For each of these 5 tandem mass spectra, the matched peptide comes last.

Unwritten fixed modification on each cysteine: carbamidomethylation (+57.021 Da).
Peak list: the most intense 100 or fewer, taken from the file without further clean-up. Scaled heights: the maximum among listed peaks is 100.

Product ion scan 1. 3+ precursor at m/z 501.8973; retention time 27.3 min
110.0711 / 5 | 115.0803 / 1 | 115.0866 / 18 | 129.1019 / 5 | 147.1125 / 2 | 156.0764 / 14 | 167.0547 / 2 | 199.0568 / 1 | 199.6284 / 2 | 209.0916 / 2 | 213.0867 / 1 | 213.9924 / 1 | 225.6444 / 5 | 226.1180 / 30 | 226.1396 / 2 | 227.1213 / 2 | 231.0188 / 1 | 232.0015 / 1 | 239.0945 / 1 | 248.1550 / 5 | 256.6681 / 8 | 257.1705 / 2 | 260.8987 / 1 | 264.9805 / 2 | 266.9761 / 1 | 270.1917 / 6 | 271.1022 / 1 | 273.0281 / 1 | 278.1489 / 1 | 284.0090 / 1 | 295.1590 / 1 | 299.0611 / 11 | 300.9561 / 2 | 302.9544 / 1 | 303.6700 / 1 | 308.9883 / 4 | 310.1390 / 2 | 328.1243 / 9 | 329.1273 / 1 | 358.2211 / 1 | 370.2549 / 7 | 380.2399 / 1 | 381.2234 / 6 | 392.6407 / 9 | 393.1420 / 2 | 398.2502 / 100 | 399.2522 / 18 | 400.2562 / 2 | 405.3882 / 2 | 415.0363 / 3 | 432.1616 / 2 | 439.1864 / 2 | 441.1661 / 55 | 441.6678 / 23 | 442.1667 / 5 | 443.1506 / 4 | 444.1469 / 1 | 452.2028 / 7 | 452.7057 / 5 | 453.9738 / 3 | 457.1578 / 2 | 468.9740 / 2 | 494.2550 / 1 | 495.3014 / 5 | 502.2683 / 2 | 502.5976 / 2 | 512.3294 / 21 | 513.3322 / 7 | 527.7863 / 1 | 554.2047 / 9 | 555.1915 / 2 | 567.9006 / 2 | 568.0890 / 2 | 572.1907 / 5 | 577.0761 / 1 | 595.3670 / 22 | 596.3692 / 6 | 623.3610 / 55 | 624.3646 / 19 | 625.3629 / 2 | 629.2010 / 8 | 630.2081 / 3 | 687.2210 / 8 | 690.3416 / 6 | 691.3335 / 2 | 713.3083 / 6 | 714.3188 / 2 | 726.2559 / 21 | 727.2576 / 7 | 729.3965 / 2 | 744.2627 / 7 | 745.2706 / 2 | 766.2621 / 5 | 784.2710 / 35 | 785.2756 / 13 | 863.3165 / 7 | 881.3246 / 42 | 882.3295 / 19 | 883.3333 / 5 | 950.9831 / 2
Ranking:
- RIQPQPPDEDGDH (prob. 99%)
Calculated mass: 1502.6750 Da
Organism: Homo sapiens
Residues whose order the peaks leave open: R1-I2
Fragment assignments:
156.08,y1
271.10,y2
328.12,y3
443.15,y4
572.19,y5
687.22,y6
784.27,y7
392.64,y7^2
881.32,y8
441.17,y8^2
270.19,b2
398.25,b3
199.63,b3^2
495.30,b4
248.16,b4^2
623.36,b5
766.26,y7-18
863.32,y8-18
432.16,y8-18^2
380.24,b3-18
381.22,b3-17
303.67,b5-17^2
370.25,a3
595.37,a5
213.09,int. PD
226.12,int. QP
310.14,int. PPD
457.16,int. PDED
554.20,int. PPDED
629.20,int. PDEDGD
110.07,imm H
227.12,int. QP 13C
329.13,y3 13C
393.14,y7^2 13C
399.25,b3 13C
400.26,b3 13C2
441.67,y8^2 13C
442.17,y8^2 13C2
596.37,a5 13C
624.36,b5 13C
625.36,b5 13C2
630.21,int. PDEDGD 13C
785.28,y7 13C
882.33,y8 13C
883.33,y8 13C2

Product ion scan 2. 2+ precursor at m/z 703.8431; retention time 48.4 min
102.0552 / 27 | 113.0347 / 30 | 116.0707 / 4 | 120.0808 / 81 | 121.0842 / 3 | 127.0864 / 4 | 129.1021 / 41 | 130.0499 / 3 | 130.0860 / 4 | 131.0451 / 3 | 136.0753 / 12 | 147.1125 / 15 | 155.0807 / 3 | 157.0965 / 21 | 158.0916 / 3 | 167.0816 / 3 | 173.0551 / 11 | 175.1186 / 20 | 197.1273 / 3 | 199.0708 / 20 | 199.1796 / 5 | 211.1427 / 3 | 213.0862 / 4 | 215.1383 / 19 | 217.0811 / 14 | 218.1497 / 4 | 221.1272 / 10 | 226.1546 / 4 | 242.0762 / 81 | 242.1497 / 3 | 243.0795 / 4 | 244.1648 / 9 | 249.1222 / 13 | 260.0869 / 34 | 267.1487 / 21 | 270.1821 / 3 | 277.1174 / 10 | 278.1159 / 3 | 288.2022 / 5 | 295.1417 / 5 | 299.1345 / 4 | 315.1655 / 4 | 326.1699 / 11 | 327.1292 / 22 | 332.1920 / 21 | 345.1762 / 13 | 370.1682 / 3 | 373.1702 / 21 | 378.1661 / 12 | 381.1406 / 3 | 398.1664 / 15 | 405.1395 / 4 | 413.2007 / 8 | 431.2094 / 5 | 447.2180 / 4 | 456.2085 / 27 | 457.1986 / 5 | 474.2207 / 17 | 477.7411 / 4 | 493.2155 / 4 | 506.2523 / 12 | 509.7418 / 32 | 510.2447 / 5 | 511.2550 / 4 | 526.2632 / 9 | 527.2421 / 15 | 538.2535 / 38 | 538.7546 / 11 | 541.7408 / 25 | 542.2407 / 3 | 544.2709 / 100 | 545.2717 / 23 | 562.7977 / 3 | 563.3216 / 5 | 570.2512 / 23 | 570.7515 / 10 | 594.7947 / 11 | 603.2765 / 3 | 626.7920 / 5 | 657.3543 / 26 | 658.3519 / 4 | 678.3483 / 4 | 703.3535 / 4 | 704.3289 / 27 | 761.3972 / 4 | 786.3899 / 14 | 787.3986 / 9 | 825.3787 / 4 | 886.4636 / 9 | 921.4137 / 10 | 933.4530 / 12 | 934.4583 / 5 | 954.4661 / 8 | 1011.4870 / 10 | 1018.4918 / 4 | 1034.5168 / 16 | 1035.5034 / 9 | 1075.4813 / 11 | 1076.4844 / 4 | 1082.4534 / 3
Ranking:
- [Carbamyl]-SEITFELPDNAK (prob. 99%)
Calculated mass: 1405.6725 Da
Organism: Homo sapiens
Residues whose order the peaks leave open: none
Fragment assignments:
147.11,y1
218.15,y2
332.19,y3
447.22,y4
544.27,y5
657.35,y6
786.39,y7
1034.52,y9
131.05,b1
260.09,b2
373.17,b3
474.22,b4
1075.48,b9
129.10,y1-18
130.09,y1-17
315.17,y3-17
526.26,y5-18
527.24,y5-17
242.08,b2-18
456.21,b4-18
603.28,b5-18
345.18,a3
197.13,int. IT-18
211.14,int. LP
213.09,int. PD
215.14,int. IT
221.13,int. TF-28
249.12,int. TF
277.12,int. FE
326.17,int. LPD
327.13,int. PDN
378.17,int. TFE
398.17,int. PDNA
102.06,imm E
120.08,imm F
121.08,imm F 13C
243.08,b2-18 13C
545.27,y5 13C
658.35,y6 13C
787.40,y7 13C
1076.48,b9 13C

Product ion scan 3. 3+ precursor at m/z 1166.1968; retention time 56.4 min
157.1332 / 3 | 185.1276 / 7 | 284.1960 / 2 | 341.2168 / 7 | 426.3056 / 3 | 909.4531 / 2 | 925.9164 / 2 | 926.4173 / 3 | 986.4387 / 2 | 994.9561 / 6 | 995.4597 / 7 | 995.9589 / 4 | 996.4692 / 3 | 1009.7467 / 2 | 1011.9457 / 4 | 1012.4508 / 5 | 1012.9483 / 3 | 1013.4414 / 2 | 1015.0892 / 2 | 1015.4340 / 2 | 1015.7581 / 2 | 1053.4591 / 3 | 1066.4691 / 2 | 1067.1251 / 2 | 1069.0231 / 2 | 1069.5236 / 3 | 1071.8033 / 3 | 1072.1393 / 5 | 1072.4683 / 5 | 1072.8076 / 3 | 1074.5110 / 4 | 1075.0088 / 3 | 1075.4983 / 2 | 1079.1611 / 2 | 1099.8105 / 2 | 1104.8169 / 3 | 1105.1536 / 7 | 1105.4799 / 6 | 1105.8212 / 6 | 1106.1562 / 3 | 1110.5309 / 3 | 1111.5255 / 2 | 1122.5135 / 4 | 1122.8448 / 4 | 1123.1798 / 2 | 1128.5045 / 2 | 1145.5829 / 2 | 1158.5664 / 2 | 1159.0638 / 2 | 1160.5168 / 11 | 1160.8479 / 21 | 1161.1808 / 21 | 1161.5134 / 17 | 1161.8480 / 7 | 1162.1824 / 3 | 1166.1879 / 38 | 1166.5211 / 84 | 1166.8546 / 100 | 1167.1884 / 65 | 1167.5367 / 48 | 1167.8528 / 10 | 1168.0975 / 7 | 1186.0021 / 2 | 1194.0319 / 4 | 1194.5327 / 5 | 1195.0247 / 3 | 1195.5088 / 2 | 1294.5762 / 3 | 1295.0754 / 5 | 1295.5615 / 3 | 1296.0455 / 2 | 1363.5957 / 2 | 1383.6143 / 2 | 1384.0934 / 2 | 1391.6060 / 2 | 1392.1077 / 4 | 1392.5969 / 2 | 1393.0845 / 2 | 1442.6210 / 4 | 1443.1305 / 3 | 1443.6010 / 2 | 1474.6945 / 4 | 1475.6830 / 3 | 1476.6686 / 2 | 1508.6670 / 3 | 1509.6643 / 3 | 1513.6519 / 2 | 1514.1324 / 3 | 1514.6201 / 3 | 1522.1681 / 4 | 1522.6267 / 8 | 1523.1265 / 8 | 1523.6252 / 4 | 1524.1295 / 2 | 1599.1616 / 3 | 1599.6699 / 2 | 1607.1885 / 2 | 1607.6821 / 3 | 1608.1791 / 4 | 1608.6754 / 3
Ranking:
- ALVGICTGHSNPGEDARDGDAEEVRELGTVEEN (prob. 90%)
Calculated mass: 3495.5808 Da
Organism: Homo sapiens
Residues whose order the peaks leave open: A1-L2, C6-T7, G8-H9, S10-N11, P12-D15, A16-D18, G19-D20, A21-E23, V24-N33
Fragment assignments:
1145.58,y10
1474.69,y13
994.96,y18^2
1194.03,y22^2
1294.58,y24^2
1391.61,y26^2
1522.17,y28^2
1607.19,y30^2
1071.80,y30^3
1104.82,y31^3
185.13,b2
284.20,b3
341.22,b4
909.45,b9
1110.53,b11
1508.67,b15
925.92,b18^2
1011.95,b20^2
986.44,y18-17^2
1513.65,y28-17^2
1295.56,b25-17^2
157.13,a2
1160.52,parent-17^3
1166.19,parent^3
926.42,b18^2 13C
995.46,y18^2 13C
995.96,y18^2 13C2
996.47,y18^2 13C3
1012.45,b20^2 13C
1012.95,b20^2 13C2
1013.44,b20^2 13C3
1072.14,y30^3 13C
1072.47,y30^3 13C2
1072.81,y30^3 13C3
1105.15,y31^3 13C
1105.48,y31^3 13C2
1105.82,y31^3 13C3
1111.53,b11 13C
1160.85,parent-17^3 13C
1161.18,parent-17^3 13C2
1161.51,parent-17^3 13C3
1166.52,parent^3 13C
1166.85,parent^3 13C2
1167.19,parent^3 13C3
1194.53,y22^2 13C
1195.02,y22^2 13C2
1295.08,y24^2 13C
1392.11,y26^2 13C
1509.66,b15 13C
1607.68,y30^2 13C
1608.18,y30^2 13C2
1608.68,y30^2 13C3

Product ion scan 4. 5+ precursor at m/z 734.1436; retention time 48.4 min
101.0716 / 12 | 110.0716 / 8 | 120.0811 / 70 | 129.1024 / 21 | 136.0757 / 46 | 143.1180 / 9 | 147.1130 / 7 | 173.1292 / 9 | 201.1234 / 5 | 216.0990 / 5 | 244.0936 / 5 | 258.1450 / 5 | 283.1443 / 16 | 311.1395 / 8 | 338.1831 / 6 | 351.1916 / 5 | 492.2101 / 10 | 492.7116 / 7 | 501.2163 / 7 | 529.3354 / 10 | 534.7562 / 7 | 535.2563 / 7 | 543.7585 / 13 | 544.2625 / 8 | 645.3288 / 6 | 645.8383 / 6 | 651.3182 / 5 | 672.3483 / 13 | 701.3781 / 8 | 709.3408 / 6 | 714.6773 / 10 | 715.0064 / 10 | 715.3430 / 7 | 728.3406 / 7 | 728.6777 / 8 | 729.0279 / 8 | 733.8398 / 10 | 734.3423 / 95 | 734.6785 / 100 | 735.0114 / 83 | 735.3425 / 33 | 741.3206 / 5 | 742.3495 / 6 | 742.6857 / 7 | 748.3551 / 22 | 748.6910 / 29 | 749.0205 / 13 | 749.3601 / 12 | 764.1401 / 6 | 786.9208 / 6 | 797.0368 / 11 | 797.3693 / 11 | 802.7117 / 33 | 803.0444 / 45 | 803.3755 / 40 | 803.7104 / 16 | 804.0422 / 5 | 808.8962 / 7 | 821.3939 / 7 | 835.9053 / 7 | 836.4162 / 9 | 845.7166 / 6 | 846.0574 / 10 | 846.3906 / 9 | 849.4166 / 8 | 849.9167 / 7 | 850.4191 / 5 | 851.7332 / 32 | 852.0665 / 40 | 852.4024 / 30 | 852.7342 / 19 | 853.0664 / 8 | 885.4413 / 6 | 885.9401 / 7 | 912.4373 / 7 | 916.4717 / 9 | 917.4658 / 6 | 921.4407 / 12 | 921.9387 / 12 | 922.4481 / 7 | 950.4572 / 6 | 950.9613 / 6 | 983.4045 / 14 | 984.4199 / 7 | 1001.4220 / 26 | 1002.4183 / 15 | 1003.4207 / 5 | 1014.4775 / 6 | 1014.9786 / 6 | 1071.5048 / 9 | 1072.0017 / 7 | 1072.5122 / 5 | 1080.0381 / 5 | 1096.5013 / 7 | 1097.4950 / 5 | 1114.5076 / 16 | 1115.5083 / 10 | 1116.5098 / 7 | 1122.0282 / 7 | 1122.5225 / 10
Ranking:
- [Acetyl]-FYCKLCSLFYTNEEVAKNTHCSSLPHYQK (prob. 99%)
Calculated mass: 3665.6741 Da
Organism: Homo sapiens
Residues whose order the peaks leave open: F1-S7, A16-L24, P25-Q28
Fragment assignments:
147.11,y1
672.35,y5
835.91,y14^2
885.44,y15^2
1014.48,y17^2
1071.50,y18^2
714.68,y18^3
1122.03,y19^2
748.36,y19^3
802.71,y20^3
851.73,y21^3
1001.42,b7
501.22,b7^2
1114.51,b8
129.10,y1-18
258.15,y2-17
983.40,b7-18
492.21,b7-18^2
1096.50,b8-18
173.13,int. SL-28
201.12,int. SL
216.10,int. TN
244.09,int. NE
283.14,int. FY-28
311.14,int. FY
101.07,imm Q
110.07,imm H
120.08,imm F
136.08,imm Y
492.71,b7-18^2 13C
715.01,y18^3 13C
715.34,y18^3 13C2
748.69,y19^3 13C
749.02,y19^3 13C2
749.36,y19^3 13C3
803.04,y20^3 13C
803.38,y20^3 13C2
803.71,y20^3 13C3
852.07,y21^3 13C
852.40,y21^3 13C2
852.73,y21^3 13C3
885.94,y15^2 13C
1002.42,b7 13C
1003.42,b7 13C2
1014.98,y17^2 13C
1072.00,y18^2 13C
1072.51,y18^2 13C2
1097.50,b8-18 13C
1115.51,b8 13C
1116.51,b8 13C2
1122.52,y19^2 13C

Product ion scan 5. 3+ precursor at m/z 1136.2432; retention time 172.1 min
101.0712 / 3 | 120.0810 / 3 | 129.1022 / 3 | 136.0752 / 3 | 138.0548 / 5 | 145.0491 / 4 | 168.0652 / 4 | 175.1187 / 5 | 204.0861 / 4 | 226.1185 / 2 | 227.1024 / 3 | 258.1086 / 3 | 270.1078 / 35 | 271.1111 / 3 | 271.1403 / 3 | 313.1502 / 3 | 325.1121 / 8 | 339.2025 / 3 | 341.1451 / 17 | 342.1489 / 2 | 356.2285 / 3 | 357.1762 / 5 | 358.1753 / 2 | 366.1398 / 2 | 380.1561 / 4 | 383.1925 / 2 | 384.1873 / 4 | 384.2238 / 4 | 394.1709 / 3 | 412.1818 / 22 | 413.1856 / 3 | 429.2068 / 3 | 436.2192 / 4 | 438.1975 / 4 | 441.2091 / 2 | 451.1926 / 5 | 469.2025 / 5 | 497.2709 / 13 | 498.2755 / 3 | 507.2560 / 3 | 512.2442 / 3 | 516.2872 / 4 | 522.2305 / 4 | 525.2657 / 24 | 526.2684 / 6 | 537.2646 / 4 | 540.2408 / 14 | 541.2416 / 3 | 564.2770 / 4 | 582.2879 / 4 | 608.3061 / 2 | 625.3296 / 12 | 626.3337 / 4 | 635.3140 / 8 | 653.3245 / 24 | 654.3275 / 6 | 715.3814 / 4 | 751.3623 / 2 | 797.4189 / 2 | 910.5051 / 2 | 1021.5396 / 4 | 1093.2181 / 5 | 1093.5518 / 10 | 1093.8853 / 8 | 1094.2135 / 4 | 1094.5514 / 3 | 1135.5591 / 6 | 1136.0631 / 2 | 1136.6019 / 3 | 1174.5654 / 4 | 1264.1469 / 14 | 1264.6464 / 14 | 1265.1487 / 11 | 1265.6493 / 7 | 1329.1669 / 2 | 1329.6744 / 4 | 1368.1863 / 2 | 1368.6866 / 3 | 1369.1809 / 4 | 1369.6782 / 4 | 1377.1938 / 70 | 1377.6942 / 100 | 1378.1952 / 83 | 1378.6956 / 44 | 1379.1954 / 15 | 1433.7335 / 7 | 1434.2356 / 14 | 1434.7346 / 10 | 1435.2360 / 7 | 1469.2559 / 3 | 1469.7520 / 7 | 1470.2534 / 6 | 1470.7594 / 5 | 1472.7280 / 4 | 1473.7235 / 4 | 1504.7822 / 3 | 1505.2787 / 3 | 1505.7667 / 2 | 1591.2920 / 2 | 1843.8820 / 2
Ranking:
- GAPGDAALPEPNVFLIFSHGLQGCLEAQGGQVR via the M+1 peak (prob. 90%)
Calculated mass: 3404.6936 Da
Organism: Homo sapiens
Residues whose order the peaks leave open: G1-A2, G4-D5, P9-E10, P11-I16, F17-H19, G20-Q22, G23-E26, A27-Q28, G29-V32
Fragment assignments:
175.12,y1
516.29,y5
715.38,y7
1174.57,y11
1472.73,y14
1843.88,y17
1264.15,y23^2
1377.19,y25^2
1433.73,y26^2
1469.26,y27^2
1504.78,y28^2
1093.22,y31^3
226.12,b3
469.20,b6
540.24,b7
653.32,b8
1368.19,y25-18^2
380.16,b5-18
451.19,b6-18
522.23,b7-18
635.31,b8-18
101.07,a2
441.21,a6
512.24,a7
625.33,a8
258.11,int. DAA
270.11,int. PGD
341.15,int. EPN
412.18,int. PGDAA
438.20,int. PEPN
525.27,int. PGDAAL
537.26,int. PEPNV
120.08,imm F
271.11,int. PGD 13C
342.15,int. EPN 13C
413.19,int. PGDAA 13C
526.27,int. PGDAAL 13C
541.24,b7 13C
626.33,a8 13C
654.33,b8 13C
1093.55,y31^3 13C
1093.89,y31^3 13C2
1094.21,y31^3 13C3
1264.65,y23^2 13C
1265.15,y23^2 13C2
1265.65,y23^2 13C3
1368.69,y25-18^2 13C
1369.18,y25-18^2 13C2
1369.68,y25-18^2 13C3
1377.69,y25^2 13C
1378.20,y25^2 13C2
1378.70,y25^2 13C3
1434.24,y26^2 13C
1434.73,y26^2 13C2
1435.24,y26^2 13C3
1469.75,y27^2 13C
1470.25,y27^2 13C2
1470.76,y27^2 13C3
1473.72,y14 13C
1505.28,y28^2 13C

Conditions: Sample organism: Homo sapiens. How were the ions fragmented? By HCD.